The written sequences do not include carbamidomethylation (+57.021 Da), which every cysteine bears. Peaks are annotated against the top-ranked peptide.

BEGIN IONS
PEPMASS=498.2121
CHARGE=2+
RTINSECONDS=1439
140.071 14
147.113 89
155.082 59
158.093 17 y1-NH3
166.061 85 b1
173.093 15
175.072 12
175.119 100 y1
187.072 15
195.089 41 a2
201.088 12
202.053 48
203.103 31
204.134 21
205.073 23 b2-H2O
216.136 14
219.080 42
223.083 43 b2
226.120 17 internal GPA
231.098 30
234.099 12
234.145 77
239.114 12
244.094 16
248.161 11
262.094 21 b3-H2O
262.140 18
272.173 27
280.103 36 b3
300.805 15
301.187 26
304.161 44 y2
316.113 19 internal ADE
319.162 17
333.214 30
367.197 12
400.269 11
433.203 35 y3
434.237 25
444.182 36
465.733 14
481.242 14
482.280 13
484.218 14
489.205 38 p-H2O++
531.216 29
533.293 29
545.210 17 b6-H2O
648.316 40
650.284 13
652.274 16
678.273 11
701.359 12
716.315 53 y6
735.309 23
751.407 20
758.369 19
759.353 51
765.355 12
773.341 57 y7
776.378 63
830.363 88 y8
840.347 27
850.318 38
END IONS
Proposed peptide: [Formyl]-HGGPADEER
Certainty: fairly confident, 90%
Modified residues: formylation on the N-terminus
Calculated mass: 994.4104 Da
Mass error: -0.8 ppm
Backbone bonds with an ion: 6 of 8
Measured neutral mass: 994.410 Da
Residues whose order the peaks leave open: P4-D6

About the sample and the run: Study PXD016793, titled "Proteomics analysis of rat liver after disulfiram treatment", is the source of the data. Derived from Rattus norvegicus. Conditions of this sample: strain: Sprague-Dawley; material: liver; treatment: disulfiram; dose: 100 mg/kg body weight; medium: standard diet; time: 12 weeks. Protease: trypsin. MS2 spectra: HCD, acquired on Q Exactive.